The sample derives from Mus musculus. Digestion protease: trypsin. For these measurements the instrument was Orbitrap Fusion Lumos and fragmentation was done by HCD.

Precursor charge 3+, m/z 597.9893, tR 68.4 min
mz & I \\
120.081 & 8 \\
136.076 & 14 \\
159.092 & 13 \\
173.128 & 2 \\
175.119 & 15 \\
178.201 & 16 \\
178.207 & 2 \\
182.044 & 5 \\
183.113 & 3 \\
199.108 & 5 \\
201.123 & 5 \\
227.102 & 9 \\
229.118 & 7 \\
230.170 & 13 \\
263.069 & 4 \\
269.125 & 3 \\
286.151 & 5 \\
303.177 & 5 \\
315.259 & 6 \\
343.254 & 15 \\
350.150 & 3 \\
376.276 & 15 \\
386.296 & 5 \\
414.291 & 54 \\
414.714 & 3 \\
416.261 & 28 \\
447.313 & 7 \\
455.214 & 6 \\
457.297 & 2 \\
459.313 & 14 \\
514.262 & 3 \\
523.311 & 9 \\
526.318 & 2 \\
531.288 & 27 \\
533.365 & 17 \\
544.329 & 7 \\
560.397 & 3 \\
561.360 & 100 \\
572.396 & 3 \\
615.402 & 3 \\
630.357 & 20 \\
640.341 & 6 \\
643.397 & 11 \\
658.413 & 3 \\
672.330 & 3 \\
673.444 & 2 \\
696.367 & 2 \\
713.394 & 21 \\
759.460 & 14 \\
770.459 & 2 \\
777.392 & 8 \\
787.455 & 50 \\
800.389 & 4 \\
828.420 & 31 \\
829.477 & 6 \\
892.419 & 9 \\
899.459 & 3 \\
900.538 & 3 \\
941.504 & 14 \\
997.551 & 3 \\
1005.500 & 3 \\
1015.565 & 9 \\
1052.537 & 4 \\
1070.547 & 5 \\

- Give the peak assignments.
  y1 at 175.119, y2 at 303.177, y3 at 416.261, y4 at 531.288, y5 at 630.357, y6 at 777.392, y7 at 892.419, y8 at 1005.500, b1 at 343.254, b2 at 414.291, b3 at 561.360, b4 at 658.413, b5 at 787.455, b6 at 900.538, b7 at 1015.565, y2-NH3 at 286.151, y4-NH3 at 514.262, y6-CH4SO at 713.394, y7-CH4SO at 828.420, y8-CH4SO at 941.504, y9-CH4SO at 1070.547, b7-H2O at 997.551, a1 at 315.259, a2 at 386.296, a3 at 533.365, a5 at 759.460, PE-CO internal at 199.108, LD-CO internal at 201.123, PE internal at 227.102, LD internal at 229.118, DM[+15.9949] internal at 263.069, PELD internal at 455.214, imm F at 120.081, whole tag at 230.170

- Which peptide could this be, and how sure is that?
  [+229.1629]-LAFPELDM[+15.9949]VDLQR (secure, 99%)

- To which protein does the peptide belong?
  Haloacid dehalogenase-like hydrolase domain-containing 5 (Hdhd5, Q91WM2), residues 162 to 174.